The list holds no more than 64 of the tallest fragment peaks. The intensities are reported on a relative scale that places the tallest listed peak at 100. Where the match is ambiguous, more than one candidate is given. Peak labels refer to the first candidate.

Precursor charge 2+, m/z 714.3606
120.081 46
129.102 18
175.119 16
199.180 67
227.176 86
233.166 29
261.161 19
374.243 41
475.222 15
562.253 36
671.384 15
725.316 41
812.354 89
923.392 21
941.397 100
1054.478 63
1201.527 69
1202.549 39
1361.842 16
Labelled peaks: 175.119 y1 +R, 475.222 y5, 562.253 y6 +S, 725.316 y7 +Y, 812.354 y8 +S, 941.397 y9 +E, 1054.478 y10 +L, 1201.527 y11 +F, 227.176 b2 +LL, 374.243 b3 +F, 923.392 y9-18, 199.180 a2, 233.166 int. LF-28, 261.161 int. LF, 120.081 immonium F
Leading candidate: LLFLESYSGGADR, probability 99%
Modified residues: none; Formula: C64H98N16O21; Calculated mass: 1426.7092 Da; Intensity explained: 89%; Cleavages seen: 8 of 12; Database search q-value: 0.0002; Protein: LD-carboxypeptidase (CPZ25_012765, A0A4P9C9D2); Residues: 197-209; Organism: Eubacterium maltosivorans

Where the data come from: organism=Eubacterium maltosivorans. Enzyme: trypsin. Instrument = Orbitrap Exploris 480; fragmentation = HCD.